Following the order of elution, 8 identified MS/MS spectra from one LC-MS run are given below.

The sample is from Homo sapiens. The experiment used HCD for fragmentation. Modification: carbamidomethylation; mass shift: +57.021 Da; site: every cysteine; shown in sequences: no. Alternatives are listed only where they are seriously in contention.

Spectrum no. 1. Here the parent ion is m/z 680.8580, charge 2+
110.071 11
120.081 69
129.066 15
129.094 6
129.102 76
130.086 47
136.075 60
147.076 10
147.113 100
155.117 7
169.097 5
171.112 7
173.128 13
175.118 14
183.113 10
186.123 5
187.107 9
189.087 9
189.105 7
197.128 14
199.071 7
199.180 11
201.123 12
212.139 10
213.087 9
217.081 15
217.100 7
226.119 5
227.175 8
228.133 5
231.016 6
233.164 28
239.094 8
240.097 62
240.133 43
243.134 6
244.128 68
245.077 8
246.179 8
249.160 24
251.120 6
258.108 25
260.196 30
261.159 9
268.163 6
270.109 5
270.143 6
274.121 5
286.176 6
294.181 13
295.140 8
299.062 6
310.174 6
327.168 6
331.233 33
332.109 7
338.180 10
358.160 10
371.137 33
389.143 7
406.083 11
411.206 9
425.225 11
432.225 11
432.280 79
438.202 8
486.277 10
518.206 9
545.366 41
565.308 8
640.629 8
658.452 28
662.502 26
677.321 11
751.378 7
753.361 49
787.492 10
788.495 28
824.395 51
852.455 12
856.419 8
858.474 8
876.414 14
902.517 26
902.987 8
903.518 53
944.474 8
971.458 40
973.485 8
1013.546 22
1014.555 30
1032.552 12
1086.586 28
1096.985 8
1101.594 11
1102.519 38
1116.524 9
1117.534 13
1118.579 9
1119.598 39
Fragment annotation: 147.11 -> y1 +K | 260.20 -> y2 +I | 331.23 -> y3 +A | 432.28 -> y4 +T | 545.37 -> y5 +I | 658.45 -> y6 +L | 787.49 -> y7 +E | 902.52 -> y8 +D | 243.13 -> b2 +[+42.0106]-SI | 129.10 -> y1-H2O | 130.09 -> y1-NH3 | 1013.55 -> y9-H2O | 268.16 -> int. ITA-H2O | 286.18 -> int. ITA | 332.11 -> int. SED | 358.16 -> int. DEL
Matches:
  [+42.0106]-SISEDELITAIK [probable]
Organism: Homo sapiens; Precursor neutral mass: 1359.701 Da

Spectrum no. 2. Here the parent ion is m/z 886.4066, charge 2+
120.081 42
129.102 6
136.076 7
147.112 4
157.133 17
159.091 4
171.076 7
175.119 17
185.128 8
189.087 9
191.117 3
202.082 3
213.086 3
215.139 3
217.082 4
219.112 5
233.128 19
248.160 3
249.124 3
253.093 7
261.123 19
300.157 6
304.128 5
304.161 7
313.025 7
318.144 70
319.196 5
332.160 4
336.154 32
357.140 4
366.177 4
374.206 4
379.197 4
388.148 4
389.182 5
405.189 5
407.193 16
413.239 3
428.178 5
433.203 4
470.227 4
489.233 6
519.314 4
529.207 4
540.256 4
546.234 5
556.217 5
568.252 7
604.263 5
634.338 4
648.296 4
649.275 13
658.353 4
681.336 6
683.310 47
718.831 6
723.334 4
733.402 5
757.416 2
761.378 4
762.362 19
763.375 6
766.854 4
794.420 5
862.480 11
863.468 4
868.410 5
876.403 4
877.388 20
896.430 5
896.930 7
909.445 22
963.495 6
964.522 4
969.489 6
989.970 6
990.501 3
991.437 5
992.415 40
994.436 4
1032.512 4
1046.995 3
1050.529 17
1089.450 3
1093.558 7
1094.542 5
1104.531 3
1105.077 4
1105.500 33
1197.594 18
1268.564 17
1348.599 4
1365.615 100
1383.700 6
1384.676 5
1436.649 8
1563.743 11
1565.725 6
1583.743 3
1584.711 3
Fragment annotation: 175.12 -> y1 +R | 304.16 -> y2 +Q[+0.9840] | 433.20 -> y3 +E | 649.28 -> y5 +SE | 762.36 -> y6 +L | 877.39 -> y7 +D | 992.42 -> y8 +D | 1105.50 -> y9 +I | 1268.56 -> y10 +Y | 1365.62 -> y11 +P | 683.31 -> y11^2 | 1436.65 -> y12 +A | 718.83 -> y12^2 | 189.09 -> b2 +ST | 336.15 -> b3 +F | 407.19 -> b4 +A | 1348.60 -> y11-NH3 | 171.08 -> b2-H2O | 318.14 -> b3-H2O | 389.18 -> b4-H2O | 379.20 -> a4 | 191.12 -> int. FA-CO | 217.08 -> int. SE | 219.11 -> int. FA | 233.13 -> int. PY-CO | 249.12 -> int. TF | 261.12 -> int. PY | 332.16 -> int. APY | 374.21 -> int. PYI | 489.23 -> int. PYID | 604.26 -> int. PYIDD | 120.08 -> imm F | 136.08 -> imm Y
Matches:
  STFAPYIDDLSEEQ[+0.9840]R [confident]
Organism: Homo sapiens; Precursor neutral mass: 1770.799 Da

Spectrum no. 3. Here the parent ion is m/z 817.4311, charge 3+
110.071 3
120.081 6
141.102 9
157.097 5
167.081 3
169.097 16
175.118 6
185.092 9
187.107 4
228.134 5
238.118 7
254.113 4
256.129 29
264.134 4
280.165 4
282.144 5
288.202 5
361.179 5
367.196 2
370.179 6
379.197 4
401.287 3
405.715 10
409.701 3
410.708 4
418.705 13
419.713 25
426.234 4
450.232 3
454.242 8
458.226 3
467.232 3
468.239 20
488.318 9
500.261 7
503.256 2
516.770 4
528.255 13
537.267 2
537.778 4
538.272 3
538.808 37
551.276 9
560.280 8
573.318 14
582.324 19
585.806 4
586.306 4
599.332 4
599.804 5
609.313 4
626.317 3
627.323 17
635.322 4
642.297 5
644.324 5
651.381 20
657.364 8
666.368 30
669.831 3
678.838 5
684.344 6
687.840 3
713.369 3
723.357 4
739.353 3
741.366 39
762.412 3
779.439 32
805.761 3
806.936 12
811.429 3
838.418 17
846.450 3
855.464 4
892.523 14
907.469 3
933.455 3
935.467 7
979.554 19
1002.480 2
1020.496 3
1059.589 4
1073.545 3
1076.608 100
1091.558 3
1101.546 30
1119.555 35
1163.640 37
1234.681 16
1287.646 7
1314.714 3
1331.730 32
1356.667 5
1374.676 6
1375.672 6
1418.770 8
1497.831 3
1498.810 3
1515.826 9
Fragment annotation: 175.12 -> y1 +R | 288.20 -> y2 +L | 401.29 -> y3 +I | 488.32 -> y4 +S | 651.38 -> y5 +Y | 779.44 -> y6 +Q | 892.52 -> y7 +I | 979.55 -> y8 +S | 1076.61 -> y9 +P | 538.81 -> y9^2 | 1163.64 -> y10 +S | 582.32 -> y10^2 | 1234.68 -> y11 +A | 1331.73 -> y12 +P | 666.37 -> y12^2 | 1418.77 -> y13 +S | 1515.83 -> y14 +P | 806.94 -> y15^2 +P | 855.46 -> y16^2 +P | 187.11 -> b2 +VS | 528.26 -> b5 +FGH | 627.32 -> b6 +V | 684.34 -> b7 +G | 741.37 -> b8 +G | 838.42 -> b9 +P | 419.71 -> b9^2 | 935.47 -> b10 +P | 468.24 -> b10^2 | 516.77 -> b11^2 +P | 1119.56 -> b12 +S | 560.28 -> b12^2 | 1287.65 -> b14 +PA | 644.32 -> b14^2 | 1374.68 -> b15 +S | 687.84 -> b15^2 | 762.41 -> y6-NH3 | 1059.59 -> y9-NH3 | 573.32 -> y10-H2O^2 | 1314.71 -> y12-NH3 | 657.36 -> y12-H2O^2 | 846.45 -> y16-H2O^2 | 169.10 -> b2-H2O | 609.31 -> b6-H2O | 723.36 -> b8-H2O | 410.71 -> b9-H2O^2 | 1101.55 -> b12-H2O | 551.28 -> b12-H2O^2 | 599.80 -> b13-H2O^2 | 635.32 -> b14-H2O^2 | 1356.67 -> b15-H2O | 678.84 -> b15-H2O^2 | 500.26 -> a5 | 599.33 -> a6 | 713.37 -> a8 | 1091.56 -> a12 | 811.43 -> p-H2O^3 | 157.10 -> int. VG | 167.08 -> int. PS-H2O | 185.09 -> int. PS | 238.12 -> int. SPA-H2O | 256.13 -> int. SPA | 264.13 -> int. PPS-H2O | 282.14 -> int. PPS | 379.20 -> int. PPPS | 426.23 -> int. PSIQ | 450.23 -> int. PPSPA | 537.27 -> int. PPSPAS | 110.07 -> imm H | 120.08 -> imm F | 1375.67 -> b15 13C
Matches:
  VSFGHVGGPPPSPASPSIQYSILR [confident]
Organism: Homo sapiens; Precursor neutral mass: 2449.271 Da

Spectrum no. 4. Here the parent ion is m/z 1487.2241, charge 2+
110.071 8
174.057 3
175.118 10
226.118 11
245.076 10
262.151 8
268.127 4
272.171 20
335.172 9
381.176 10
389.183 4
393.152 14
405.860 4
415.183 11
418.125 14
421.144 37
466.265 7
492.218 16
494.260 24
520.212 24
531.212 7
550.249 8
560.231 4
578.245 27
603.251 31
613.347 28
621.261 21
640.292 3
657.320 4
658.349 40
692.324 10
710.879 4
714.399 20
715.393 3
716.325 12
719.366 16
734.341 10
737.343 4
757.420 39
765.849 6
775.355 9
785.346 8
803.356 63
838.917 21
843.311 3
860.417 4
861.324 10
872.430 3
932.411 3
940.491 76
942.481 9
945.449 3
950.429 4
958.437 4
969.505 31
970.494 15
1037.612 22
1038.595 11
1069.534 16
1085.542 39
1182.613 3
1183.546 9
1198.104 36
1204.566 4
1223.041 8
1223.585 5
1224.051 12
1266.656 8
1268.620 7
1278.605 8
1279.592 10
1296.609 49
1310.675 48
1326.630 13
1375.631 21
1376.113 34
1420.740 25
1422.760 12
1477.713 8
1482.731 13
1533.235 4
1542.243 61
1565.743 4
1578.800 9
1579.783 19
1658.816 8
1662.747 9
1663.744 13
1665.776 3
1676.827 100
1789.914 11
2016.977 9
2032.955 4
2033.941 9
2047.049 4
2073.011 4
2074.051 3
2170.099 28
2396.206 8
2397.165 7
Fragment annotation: 175.12 -> y1 +R | 272.17 -> y2 +P | 613.35 -> y5 +PML | 714.40 -> y6 +T | 940.49 -> y8 +PE | 1069.53 -> y9 +E | 1182.61 -> y10 +L | 1310.68 -> y12 +GA | 1482.73 -> y14 +GD | 1579.78 -> y15 +P | 1676.83 -> y16 +P | 838.92 -> y16^2 | 1789.91 -> y17 +L | 2073.01 -> y20 +GPE | 2170.10 -> y21 +P | 1085.54 -> y21^2 | 1198.10 -> y23^2 +PQ | 578.25 -> b5 | 803.36 -> b7 +PQ | 1296.61 -> b12 | 1662.75 -> b16 | 2032.96 -> b20 | 1658.82 -> y16-H2O | 560.23 -> b5-H2O | 785.35 -> b7-H2O | 1278.61 -> b12-H2O | 1279.59 -> b12-NH3 | 550.25 -> a5 | 775.36 -> a7 | 1268.62 -> a12 | 1477.71 -> p-H2O^2 | 226.12 -> int. PQ | 381.18 -> int. PGPE | 415.18 -> int. PSTE | 494.26 -> int. PGPEL | 640.29 -> int. PSTEPQ | 1663.74 -> b16 13C | 2033.94 -> b20 13C
Matches:
  YPSTEPQPGPELPPGDGALEPETPMLPR via the M+1 peak [probable]
Organism: Homo sapiens; Precursor neutral mass: 2972.434 Da (M+1 peak)

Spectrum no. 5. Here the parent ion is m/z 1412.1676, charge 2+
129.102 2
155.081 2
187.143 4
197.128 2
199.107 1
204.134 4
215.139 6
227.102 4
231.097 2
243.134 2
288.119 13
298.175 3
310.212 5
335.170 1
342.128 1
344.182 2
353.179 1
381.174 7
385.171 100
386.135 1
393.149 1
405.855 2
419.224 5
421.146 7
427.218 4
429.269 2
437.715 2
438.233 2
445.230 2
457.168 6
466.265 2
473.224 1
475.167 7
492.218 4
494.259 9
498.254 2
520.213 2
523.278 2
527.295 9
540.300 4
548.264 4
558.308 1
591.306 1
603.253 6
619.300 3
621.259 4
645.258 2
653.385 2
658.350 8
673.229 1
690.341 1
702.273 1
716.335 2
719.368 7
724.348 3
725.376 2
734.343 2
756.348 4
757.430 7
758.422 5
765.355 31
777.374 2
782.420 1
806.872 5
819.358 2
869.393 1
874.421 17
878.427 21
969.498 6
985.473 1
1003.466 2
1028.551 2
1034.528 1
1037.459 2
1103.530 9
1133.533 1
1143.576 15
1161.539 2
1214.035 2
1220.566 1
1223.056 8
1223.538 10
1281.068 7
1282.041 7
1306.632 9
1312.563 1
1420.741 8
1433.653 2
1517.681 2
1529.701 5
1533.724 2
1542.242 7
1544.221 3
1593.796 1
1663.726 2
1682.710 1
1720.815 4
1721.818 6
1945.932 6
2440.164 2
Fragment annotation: 288.12 -> y3 +PGD | 385.17 -> y4 +P | 498.25 -> y5 +L | 724.35 -> y7 +PE | 878.43 -> y9 +PG | 1103.53 -> y11 +PQ | 527.30 -> b5 | 1028.55 -> b10 | 1143.58 -> b11 +D | 1306.63 -> b12 +Y | 1720.82 -> b16 | 1945.93 -> b18 +PQ | 1663.73 -> y16-NH3 | 381.17 -> int. PGPE | 494.26 -> int. PGPEL | 1721.82 -> b16 13C
Matches:
  RGLAEPGSFLDYPSTEPQPGPELPPGD [probable]
Organism: Homo sapiens; Precursor neutral mass: 2822.321 Da

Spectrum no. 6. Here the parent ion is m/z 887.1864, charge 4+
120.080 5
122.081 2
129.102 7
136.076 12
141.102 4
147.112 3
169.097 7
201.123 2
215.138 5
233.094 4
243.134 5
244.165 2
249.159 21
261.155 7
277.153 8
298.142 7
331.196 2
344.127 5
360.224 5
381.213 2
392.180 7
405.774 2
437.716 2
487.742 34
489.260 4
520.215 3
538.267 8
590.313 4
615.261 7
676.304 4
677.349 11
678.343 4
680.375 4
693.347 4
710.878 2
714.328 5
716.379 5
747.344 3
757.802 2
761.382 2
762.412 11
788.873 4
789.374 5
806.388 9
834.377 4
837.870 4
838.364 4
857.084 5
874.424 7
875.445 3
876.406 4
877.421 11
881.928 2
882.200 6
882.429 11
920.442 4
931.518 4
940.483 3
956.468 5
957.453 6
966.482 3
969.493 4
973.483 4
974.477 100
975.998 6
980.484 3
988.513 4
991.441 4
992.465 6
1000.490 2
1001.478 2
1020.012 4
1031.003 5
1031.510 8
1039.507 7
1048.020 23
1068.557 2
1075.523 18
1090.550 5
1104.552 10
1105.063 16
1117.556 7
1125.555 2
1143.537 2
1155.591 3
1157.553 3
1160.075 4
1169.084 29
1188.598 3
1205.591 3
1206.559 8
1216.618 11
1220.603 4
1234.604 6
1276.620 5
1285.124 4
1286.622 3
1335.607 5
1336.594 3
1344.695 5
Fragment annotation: 147.11 -> y1 +K | 261.16 -> y2 +N | 360.22 -> y3 +V | 489.26 -> y4 +E | 590.31 -> y5 +T | 677.35 -> y6 +S | 806.39 -> y7 +E | 877.42 -> y8 +A | 974.48 -> y9 +P | 487.74 -> y9^2 | 1075.52 -> y10 +T | 538.27 -> y10^2 | 1206.56 -> y11 +M | 1335.61 -> y12 +E | 1104.55 -> b11 | 1286.62 -> b25^2 | 129.10 -> y1-H2O | 956.47 -> y9-H2O | 957.45 -> y9-NH3 | 169.10 -> a2 | 615.26 -> int. PAESTE | 120.08 -> imm F
Matches:
  [+42.0106]-GPSLPDVPGIESRGLFSSDSGIEMTPAESTEVNK [probable]
Organism: Homo sapiens; Precursor neutral mass: 3544.716 Da

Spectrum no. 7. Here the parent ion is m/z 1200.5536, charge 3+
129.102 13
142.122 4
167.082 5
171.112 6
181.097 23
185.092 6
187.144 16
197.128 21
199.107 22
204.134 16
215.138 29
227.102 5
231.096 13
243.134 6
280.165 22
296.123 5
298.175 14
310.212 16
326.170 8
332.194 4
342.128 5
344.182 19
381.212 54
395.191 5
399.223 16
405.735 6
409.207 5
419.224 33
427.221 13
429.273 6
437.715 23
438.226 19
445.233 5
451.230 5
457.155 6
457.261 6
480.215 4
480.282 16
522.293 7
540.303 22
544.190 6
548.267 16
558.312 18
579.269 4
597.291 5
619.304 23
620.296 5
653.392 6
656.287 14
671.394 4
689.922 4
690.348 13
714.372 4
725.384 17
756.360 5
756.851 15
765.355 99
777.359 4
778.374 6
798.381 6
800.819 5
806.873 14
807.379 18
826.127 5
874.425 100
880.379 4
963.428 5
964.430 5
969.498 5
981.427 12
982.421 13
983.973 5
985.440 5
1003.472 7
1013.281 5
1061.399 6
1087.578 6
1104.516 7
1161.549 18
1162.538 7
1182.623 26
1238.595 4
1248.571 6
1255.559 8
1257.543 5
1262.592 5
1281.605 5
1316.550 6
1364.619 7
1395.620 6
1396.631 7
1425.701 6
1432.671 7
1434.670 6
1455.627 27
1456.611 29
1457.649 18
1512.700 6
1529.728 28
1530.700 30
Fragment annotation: 204.13 -> y2 +GK | 332.19 -> y3 +Q | 419.22 -> y4 +S | 548.27 -> y5 +E | 619.30 -> y6 +A | 690.35 -> y7 +A | 874.43 -> y9 +PS | 437.72 -> y9^2 | 1003.47 -> y10 +E | 1104.52 -> y11 +T | 1161.55 -> y12 +G | 1248.57 -> y13 +S | 1432.67 -> y15 +PS | 1529.73 -> y16 +P | 765.36 -> y16^2 | 129.10 -> y1-H2O | 1512.70 -> y16-NH3 | 756.36 -> y16-H2O^2 | 756.85 -> y16-NH3^2 | 806.87 -> y17-H2O^2 | 807.38 -> y17-NH3^2 | 983.97 -> y21-H2O^2 | 1255.56 -> y26-H2O^2 | 1395.62 -> b13-H2O | 280.17 -> int. TVP-H2O | 298.18 -> int. TVP | 342.13 -> int. PED | 399.22 -> int. TVPT | 457.16 -> int. PEDD | 544.19 -> int. PEDDS | 1396.63 -> b13-H2O 13C
Matches:
  [+43.0058]-DTVPTVTVSEPEDDSPGSITPPSSGTEPSAAESQGK [probable]
Organism: Homo sapiens; Precursor neutral mass: 3598.639 Da

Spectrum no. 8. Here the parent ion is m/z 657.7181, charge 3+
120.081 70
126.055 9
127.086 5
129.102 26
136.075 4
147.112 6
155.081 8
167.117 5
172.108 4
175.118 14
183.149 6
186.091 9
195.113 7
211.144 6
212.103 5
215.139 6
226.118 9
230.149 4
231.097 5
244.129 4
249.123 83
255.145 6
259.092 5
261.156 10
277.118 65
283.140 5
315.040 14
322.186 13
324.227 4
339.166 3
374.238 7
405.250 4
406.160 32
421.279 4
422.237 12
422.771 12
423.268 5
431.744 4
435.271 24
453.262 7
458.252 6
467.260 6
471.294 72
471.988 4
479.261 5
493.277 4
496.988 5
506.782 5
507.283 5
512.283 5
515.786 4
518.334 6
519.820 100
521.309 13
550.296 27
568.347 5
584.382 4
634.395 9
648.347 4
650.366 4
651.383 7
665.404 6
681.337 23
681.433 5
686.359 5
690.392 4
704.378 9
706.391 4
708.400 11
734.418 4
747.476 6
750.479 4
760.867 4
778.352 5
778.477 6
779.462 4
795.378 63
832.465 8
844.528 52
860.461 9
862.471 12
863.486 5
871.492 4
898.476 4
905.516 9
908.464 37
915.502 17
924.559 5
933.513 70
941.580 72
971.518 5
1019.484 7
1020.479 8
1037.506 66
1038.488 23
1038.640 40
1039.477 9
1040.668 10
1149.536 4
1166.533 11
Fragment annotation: 147.11 -> y1 +K | 261.16 -> y2 +N | 374.24 -> y3 +L | 521.31 -> y4 +F | 634.40 -> y5 +L | 747.48 -> y6 +L | 844.53 -> y7 +P | 422.77 -> y7^2 | 941.58 -> y8 +P | 471.29 -> y8^2 | 1038.64 -> y9 +P | 519.82 -> y9^2 | 871.49 -> y18^2 | 230.15 -> b2 +TK | 651.38 -> b7 | 708.40 -> b8 +G | 862.47 -> b10 +PG | 431.74 -> b10^2 | 933.51 -> b11 +A | 467.26 -> b11^2 | 515.79 -> b12^2 +P | 129.10 -> y1-H2O | 244.13 -> y2-NH3 | 924.56 -> y8-NH3 | 690.39 -> b8-H2O | 915.50 -> b11-H2O | 458.25 -> b11-H2O^2 | 506.78 -> b12-H2O^2 | 905.52 -> a11 | 127.09 -> int. GP-CO | 155.08 -> int. GP | 167.12 -> int. PP-CO | 183.15 -> int. PL-CO | 195.11 -> int. PP | 211.14 -> int. PL | 212.10 -> int. GPG | 226.12 -> int. PGA | 283.14 -> int. GPGA | 324.23 -> int. PLL | 405.25 -> int. PPPL | 421.28 -> int. PPLL | 422.24 -> int. PGPLG | 493.28 -> int. PLGPGA | 518.33 -> int. PPPLL | 568.35 -> int. PPLLF | 584.38 -> int. PLLFL | 665.40 -> int. PPPLLF | 681.43 -> int. PPLLFL | 120.08 -> imm F | 507.28 -> b12-H2O^2 13C
Matches:
  TKGPGPLGPGAPPPLLFLNK [confident]
Organism: Homo sapiens; Precursor neutral mass: 1970.132 Da